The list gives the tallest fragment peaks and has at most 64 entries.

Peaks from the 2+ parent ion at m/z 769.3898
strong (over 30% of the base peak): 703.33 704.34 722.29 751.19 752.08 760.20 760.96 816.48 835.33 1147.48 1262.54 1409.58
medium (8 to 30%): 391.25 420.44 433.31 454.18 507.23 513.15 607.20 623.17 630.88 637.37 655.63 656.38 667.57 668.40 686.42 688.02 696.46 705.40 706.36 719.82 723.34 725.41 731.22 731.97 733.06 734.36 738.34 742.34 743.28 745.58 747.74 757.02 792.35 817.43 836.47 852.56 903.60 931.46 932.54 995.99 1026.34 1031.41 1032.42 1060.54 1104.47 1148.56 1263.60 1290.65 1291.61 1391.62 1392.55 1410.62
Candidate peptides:
* KFDSEDLPVSTATK 99%
Calculated monoisotopic mass: 1536.7672 Da
Precursor error: -1.4 ppm
Explained intensity: 59%
Bonds covered: 10 of 13
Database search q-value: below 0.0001
Observed mass: 1536.765 Da
Assigned peaks:
507.23 y(5)
703.33 y(7)
816.48 y(8)
931.46 y(9)
1060.54 y(10)
1147.48 y(11)
1262.54 y(12)
1409.58 y(13)
391.25 b(3)
607.20 b(5)
722.29 b(6)
835.33 b(7)
1031.41 b(9)
1290.65 b(12)
1391.62 b(13)
696.46 b(13)^2 or y(13)-H2O^2
760.20 precursor-H2O^2
704.34 y(7) 13C
723.34 b(6) 13C
817.43 y(8) 13C
836.47 b(7) 13C
932.54 y(9) 13C
1032.42 b(9) 13C
1148.56 y(11) 13C
1263.60 y(12) 13C
1291.61 b(12) 13C
1392.55 b(13) 13C
1410.62 y(13) 13C

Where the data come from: The sample was obtained from Magallana gigas. Experimental condition: material: gill mitochondria; extract: phosphoprotein-enriched mitochondrial proteins. Peptides were generated by digestion with trypsin. The fragment scans are low resolution (about ±0.5 m/z).